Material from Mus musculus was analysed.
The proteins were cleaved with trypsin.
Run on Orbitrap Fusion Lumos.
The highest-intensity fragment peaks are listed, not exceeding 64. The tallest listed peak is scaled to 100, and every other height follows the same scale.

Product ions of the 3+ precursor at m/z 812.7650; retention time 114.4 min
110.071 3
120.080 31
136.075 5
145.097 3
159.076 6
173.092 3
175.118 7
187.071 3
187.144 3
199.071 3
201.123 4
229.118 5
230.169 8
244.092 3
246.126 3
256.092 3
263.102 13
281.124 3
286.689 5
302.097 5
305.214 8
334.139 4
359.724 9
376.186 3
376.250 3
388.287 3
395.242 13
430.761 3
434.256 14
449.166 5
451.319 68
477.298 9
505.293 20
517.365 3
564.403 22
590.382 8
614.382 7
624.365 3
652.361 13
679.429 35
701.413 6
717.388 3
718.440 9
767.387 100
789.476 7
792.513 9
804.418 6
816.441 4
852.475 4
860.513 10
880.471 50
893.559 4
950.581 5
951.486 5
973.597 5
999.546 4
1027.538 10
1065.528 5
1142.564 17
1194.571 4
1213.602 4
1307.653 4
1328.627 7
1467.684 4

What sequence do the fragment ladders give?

Precursor neutral mass is 2435.273 Da (m/z 812.7650, charge state 3+).

The y series goes from the C-terminus, and its starting value is water plus a proton (19.018):
y1 451.319: +432.301 = K(+304.21)
y2 564.403: +113.084 = L/I
y3 679.429: +115.026 = D
y4 792.513: +113.084 = L/I
y5 893.559: +101.046 = T
y6 950.581: +57.022 = G
Gap from the last y ion to MH+: 1485.70 = a gap (residues unknown)

Starting from a proton (1.007), the b series reads from the N-terminus:
b1 434.256: +433.249 = E with the terminal +304.21
b2 505.293: +71.037 = A
b3 652.361: +147.068 = F
b4 767.387: +115.026 = D
b5 880.471: +113.084 = L/I
b6 1027.538: +147.067 = F
b7 1142.564: +115.026 = D
b8 1213.602: +71.038 = A
b9 1328.627: +115.025 = D

Joining the ladders at b 1328.627 and y 950.581: 158.08 = a gap that could be A + S, or G + T

Putting the steps together: [+304.2071]-EAFDLFDAD<gap 158.08>GTLDLK[+304.2071]. This is not a full sequence. L is written for L/I.

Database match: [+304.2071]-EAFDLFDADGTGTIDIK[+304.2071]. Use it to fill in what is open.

GT accounts for the 158.08 gap (calc. 158.069).
Calculated mass 2435.272 Da; observed 2435.273 Da.

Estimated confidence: 99%
Interpreted peaks: {"b4": 767.387, "y1": 451.319, "b5": 880.471, "y3": 679.429, "immonium F": 120.080, "y2": 564.403, "b2": 505.293, "b7": 1142.564, "b1": 434.256, "b3": 652.361, "int. FD": 263.102, "b6": 1027.538, "a2": 477.298, "y4": 792.513, "cleaved tag": 305.214, "b9": 1328.627, "int. GT": 159.076, "int. DL": 229.118, "y6": 950.581, "int. DAD": 302.097, "int. FDAD": 449.166, "int. DL-CO": 201.123, "b8": 1213.602, "a5": 852.475, "int. AFD": 334.139, "y5": 893.559, "a6": 999.546, "a3": 624.365, "int. FDL": 376.186, "int. ADG": 244.092, "int. DA": 187.071}